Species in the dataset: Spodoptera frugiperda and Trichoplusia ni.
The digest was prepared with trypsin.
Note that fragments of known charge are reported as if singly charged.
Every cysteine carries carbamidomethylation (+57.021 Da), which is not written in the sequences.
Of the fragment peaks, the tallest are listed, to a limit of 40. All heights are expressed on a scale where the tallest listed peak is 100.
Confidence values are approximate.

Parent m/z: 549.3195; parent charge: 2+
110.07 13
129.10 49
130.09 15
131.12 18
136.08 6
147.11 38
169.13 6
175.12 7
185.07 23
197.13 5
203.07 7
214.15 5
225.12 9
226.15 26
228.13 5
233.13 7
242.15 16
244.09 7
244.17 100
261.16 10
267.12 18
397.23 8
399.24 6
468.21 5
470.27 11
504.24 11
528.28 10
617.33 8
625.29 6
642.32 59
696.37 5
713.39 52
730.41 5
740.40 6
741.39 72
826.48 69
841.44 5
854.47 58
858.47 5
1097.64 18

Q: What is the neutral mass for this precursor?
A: M = (m/z − 1.00728) × 2 = 1096.624 Da.

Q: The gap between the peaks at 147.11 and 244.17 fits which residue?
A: The peaks are 97.06 apart, matching proline (P) with residue mass 97.05.

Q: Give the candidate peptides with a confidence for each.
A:
  RLEENVLPK (confidence 99%)

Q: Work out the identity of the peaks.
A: 129.10: y1-H2O; 130.09: y1-NH3; 147.11: y1; 226.15: y2-H2O; 244.09: internal-EN; 244.17: y2; 399.24: b3; 528.28: b4; 625.29: b5-NH3; 642.32: b5; 713.39: a6; 741.39: b6; 826.48: a7; 854.47: b7; 1097.64: precursor